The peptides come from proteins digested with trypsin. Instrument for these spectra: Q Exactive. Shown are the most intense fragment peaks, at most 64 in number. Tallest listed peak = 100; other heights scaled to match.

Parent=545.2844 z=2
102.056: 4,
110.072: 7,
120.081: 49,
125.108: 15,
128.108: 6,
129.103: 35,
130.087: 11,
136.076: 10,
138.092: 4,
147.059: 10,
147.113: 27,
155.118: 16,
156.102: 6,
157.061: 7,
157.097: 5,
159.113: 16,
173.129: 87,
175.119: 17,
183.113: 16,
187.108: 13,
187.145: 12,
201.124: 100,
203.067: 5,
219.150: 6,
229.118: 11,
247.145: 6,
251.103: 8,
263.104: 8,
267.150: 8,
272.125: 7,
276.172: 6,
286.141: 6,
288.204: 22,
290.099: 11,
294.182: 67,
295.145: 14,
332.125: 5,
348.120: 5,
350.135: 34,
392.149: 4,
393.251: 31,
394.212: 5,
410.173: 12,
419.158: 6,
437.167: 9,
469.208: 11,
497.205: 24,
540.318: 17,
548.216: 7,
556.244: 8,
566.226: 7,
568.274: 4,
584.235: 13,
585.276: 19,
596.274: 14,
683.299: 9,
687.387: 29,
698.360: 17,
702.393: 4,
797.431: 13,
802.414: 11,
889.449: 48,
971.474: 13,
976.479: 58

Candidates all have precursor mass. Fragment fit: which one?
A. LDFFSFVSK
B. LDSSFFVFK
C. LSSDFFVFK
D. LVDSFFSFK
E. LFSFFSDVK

C
Matched b and y ions: 3 for A, 7 for B, 9 for C, 3 for D and 2 for E.

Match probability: 99%
What each peak is: y1 (147.113), y2 (294.182), y3 (393.251), y4 (540.318), y5 (687.387), y6 (802.414), y7 (889.449), y8 (976.479), b2 (201.124), y1-H2O (129.103), y1-NH3 (130.087), y2-H2O (276.172), b2-H2O (183.113), a2 (173.129), internal-SD (203.067), internal-FV-CO (219.150), internal-FV (247.145), internal-DF (263.104), internal-FF-CO (267.150), internal-SSD (290.099), internal-FF (295.145), internal-SDF-H2O (332.125), internal-SDF (350.135), internal-FFV (394.212), internal-DFF (410.173), internal-SSDF (437.167), internal-SDFF (497.205), immonium F (120.081)